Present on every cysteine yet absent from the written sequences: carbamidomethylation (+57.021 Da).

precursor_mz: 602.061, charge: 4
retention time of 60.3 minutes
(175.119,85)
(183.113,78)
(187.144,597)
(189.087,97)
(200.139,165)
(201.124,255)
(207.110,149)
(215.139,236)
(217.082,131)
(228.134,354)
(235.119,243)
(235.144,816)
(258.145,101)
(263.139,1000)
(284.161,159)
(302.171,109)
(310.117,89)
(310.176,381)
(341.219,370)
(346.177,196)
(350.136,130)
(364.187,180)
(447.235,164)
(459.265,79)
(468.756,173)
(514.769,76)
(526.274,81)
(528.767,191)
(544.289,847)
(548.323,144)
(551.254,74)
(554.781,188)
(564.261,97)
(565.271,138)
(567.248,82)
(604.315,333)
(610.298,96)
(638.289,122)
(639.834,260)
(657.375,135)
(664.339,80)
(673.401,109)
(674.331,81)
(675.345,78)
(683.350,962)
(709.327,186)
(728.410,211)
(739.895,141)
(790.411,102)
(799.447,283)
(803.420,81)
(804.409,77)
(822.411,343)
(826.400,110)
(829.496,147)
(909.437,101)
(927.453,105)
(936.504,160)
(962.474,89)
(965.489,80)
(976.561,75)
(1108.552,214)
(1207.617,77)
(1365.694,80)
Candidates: {"YVTLSFDTISAVGDHAALPHYK": "99%"}
Mods: none | Chemical formula: C111H165N27O33 | Calculated mass: 2404.2063 Da | Share of listed intensity explained: 76% | Backbone bonds with an ion: 16 of 21 | Precursor neutral mass: 2404.215 Da
Fragment assignments: 310.176 y2 | 447.235 y3 | 544.289 y4 | 657.375 y5 | 728.410 y6 | 799.447 y7 | 936.504 y8 | 468.756 y8^2 | 526.274 y9^2 | 1108.552 y10 | 554.781 y10^2 | 1207.617 y11 | 604.315 y11^2 | 639.834 y12^2 | 1365.694 y13 | 683.350 y13^2 | 739.895 y14^2 | 790.411 y15^2 | 263.139 b2 | 364.187 b3 | 826.400 b7 | 927.453 b8 | 346.177 b3-H2O | 459.265 b4-H2O | 909.437 b8-H2O | 235.144 a2 | 183.113 VT-H2O internal | 187.144 TL-CO internal | 189.087 DT-CO internal | 201.124 VT internal | 215.139 TL internal | 217.082 DT internal | 228.134 AVG internal | 235.119 PH internal | 258.145 SAV internal | 284.161 TLS-H2O internal | 302.171 TLS internal | 310.117 GDH internal | 350.136 SFD internal

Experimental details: The digesting enzyme was trypsin. The fragments were produced by HCD.